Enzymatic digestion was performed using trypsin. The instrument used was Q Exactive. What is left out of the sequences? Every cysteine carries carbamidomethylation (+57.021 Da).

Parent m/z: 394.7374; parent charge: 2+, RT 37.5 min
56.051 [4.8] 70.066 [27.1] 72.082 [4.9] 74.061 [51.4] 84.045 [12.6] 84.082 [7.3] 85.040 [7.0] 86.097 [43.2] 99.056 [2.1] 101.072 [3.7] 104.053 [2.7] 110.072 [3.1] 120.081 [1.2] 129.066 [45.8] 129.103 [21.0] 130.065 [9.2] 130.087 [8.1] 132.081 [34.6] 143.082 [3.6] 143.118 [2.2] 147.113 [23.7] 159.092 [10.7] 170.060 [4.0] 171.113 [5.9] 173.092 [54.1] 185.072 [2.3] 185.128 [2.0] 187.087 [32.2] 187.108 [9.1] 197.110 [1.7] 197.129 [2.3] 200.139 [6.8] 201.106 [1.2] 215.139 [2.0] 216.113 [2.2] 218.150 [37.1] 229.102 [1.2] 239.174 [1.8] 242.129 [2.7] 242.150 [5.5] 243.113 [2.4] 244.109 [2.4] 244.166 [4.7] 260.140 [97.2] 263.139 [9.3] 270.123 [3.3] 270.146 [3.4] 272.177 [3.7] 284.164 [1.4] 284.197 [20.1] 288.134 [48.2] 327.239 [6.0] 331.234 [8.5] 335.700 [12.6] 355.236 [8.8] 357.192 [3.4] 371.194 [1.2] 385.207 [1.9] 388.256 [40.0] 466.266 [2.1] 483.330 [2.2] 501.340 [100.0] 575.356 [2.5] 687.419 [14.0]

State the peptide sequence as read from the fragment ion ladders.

The precursor has m/z 394.7374 and charge 2+, which gives a neutral mass of 787.460 Da.

The y ladder begins at 19.018 (water plus a proton) and is read from the C-terminus:
y1 147.113: +128.095 = K
y2 218.150: +71.037 = A
y3 331.234: +113.084 = L/I
y4 388.256: +57.022 = G
y5 501.340: +113.084 = L/I
y6 687.419: +186.079 = W
Last y ion to MH+: 101.05 = T

This spectrum was matched to TWLGLAK, which has a computed mass of 787.459 Da. The ladders do not distinguish L from I.

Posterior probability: 99%
Fragment annotation:
y1: 147.11
y2: 218.15
y3: 331.23
y4: 388.26
y5: 501.34
y6: 687.42
b2: 288.13
y1-H2O: 129.10
y1-NH3: 130.09
y2-H2O: 200.14
y6-NH3²⁺: 335.70
b2-H2O: 270.12
a1: 74.06
a2: 260.14
int. LG-CO: 143.12
int. LG: 171.11
int. LA: 185.13
int. GLA: 242.15
int. LGL: 284.20
int. LGLA: 355.24
int. WLG: 357.19
K-NH3 immonium: 84.08
L/I immonium: 86.10
W immonium: 159.09